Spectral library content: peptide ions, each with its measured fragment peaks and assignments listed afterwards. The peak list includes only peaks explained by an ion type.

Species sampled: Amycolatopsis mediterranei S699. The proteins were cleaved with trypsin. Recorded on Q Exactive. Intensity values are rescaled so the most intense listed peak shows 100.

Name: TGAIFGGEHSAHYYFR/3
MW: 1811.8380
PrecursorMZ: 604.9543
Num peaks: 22
131.081 14 a2
136.076 16 imm. Y
159.076 67 b2
175.119 24 y1
212.103 6 b3-H2O
230.113 80 b3
244.092 12 internal-GGE
485.253 14 y3
531.746 5 y8-H2O 2+
540.755 27 y8 2+
633.783 6 y10 2+
648.311 14 y4
653.288 5 y11-H2O 2+
662.296 58 y11 2+
726.822 19 y12-H2O 2+
735.829 100 y12 2+
785.370 20 y5
792.373 20 y13 2+
827.898 11 y14 2+
856.404 29 y6
943.442 37 y7
1080.495 12 y8
Confidence: firm, 99%

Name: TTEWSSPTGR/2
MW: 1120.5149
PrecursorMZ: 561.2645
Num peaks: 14
84.045 7 imm. E-H2O
102.055 15 imm. E
112.087 4 imm. R-NH3
175.120 100 y1
185.091 44 b2-H2O
203.102 33 b2
314.134 31 b3-H2O
387.185 18 y7-NH3 2+
413.212 6 y4-NH3
430.240 41 y4
517.270 31 y5
604.304 77 y6
790.383 70 y7
919.423 36 y8
Confidence: firm, 99%

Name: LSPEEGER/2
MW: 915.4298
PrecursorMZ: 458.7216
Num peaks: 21
70.066 63 imm. P
84.045 2 imm. E-H2O
86.097 42 imm. L/I
157.098 4 internal-SP-CO
158.093 2 y1-NH3
173.128 25 a2
175.118 13 y1
185.094 3 internal-SP
199.107 10 internal-PE-CO
201.123 16 b2
227.102 13 internal-PE
349.660 5 y6-H2O 2+
358.663 100 y6 2+
361.182 17 y3
402.182 6 y7 2+
472.215 4 y4-H2O
490.225 30 y4
601.261 4 y5-H2O
619.267 33 y5
716.318 49 y6
803.356 5 y7
Confidence: firm, 99%

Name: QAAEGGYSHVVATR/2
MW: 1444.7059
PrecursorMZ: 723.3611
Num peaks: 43
101.071 6 a1
102.055 10 imm. E
155.081 13 internal-AT-H2O
172.108 19 a2
173.092 7 internal-AT
175.118 14 y1
182.092 16 b2-H2O
183.077 5 b2-NH3
200.103 26 b2
201.086 21 internal-AE
253.130 7 b3-H2O
254.113 9 b3-NH3
258.108 3 internal-AEG
271.139 17 b3
276.167 7 y2
347.203 28 y3
382.169 9 b4-H2O
440.176 3 b5-NH3
446.271 27 y4
466.755 5 y8 2+
495.262 6 y9 2+
497.202 8 b6-NH3
523.772 17 y10 2+
545.340 20 y5
579.291 7 y11-H2O 2+
588.298 8 y11 2+
623.811 17 y12 2+
659.329 13 y13 2+
682.397 20 y6
714.355 79 precursor-H2O 2+
714.850 100 precursor-NH3 2+
769.430 32 y7
884.357 6 b9-NH3
932.500 12 y8
983.422 9 b10-NH3
989.513 16 y9
1000.453 4 b10
1046.539 64 y10
1082.493 6 b11-NH3
1157.558 2 y11-H2O
1175.581 27 y11
1246.618 37 y12
1317.646 4 y13
Confidence: firm, 99%

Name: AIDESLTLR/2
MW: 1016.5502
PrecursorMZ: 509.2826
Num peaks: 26
74.060 1 imm. T
84.045 3 imm. E-H2O
86.097 72 imm. L/I
102.055 3 imm. E
157.133 100 a2
173.128 1 internal-SL-CO
175.119 13 y1
185.128 21 b2
187.144 2 internal-LT-CO
197.129 1 internal-LT-H2O
201.123 2 internal-SL
215.139 3 internal-LT
217.082 4 internal-ES
229.118 4 internal-ID
245.076 5 internal-DE
271.176 2 y2-NH3
288.204 4 y2
300.155 6 b3
314.097 2 internal-DES-H2O
332.108 2 internal-DES
372.224 1 y3-NH3
389.250 5 y3
502.336 4 y4
589.367 12 y5
718.407 8 y6
833.435 23 y7
Confidence: firm, 99%

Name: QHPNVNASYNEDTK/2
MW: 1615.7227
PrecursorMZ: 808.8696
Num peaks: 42
129.102 8 y1-H2O
130.086 3 y1-NH3
147.112 10 y1
212.103 12 internal-PN
230.149 4 y2-H2O
235.119 1 internal-HP
238.129 4 a2
248.114 59 b2-H2O
248.159 30 y2
249.097 100 b2-NH3
266.124 34 b2
311.170 6 internal-PNV
363.187 8 y3
425.213 5 internal-PNVN
460.194 7 b4-NH3
492.228 4 y4
496.250 5 internal-PNVNA
559.262 8 b5-NH3
576.283 1 b5
606.275 9 y5
667.794 4 y12-NH3 2+
672.317 1 b6-H2O
673.301 5 b6-NH3
676.307 14 y12 2+
735.832 4 y13-H2O 2+
744.346 5 b7-NH3
744.830 2 y13 2+
769.338 9 y6
799.863 23 precursor-H2O 2+
800.361 42 precursor-NH3 2+
831.373 2 b8-NH3
856.368 15 y7
927.403 10 y8
993.444 1 b9-H2O
1024.413 3 y9-NH3
1041.447 21 y9
1108.470 1 b10-NH3
1140.513 9 y10
1237.524 4 b11-NH3
1254.554 6 b11
1333.598 5 y12-H2O
1351.609 79 y12
Confidence: firm, 99%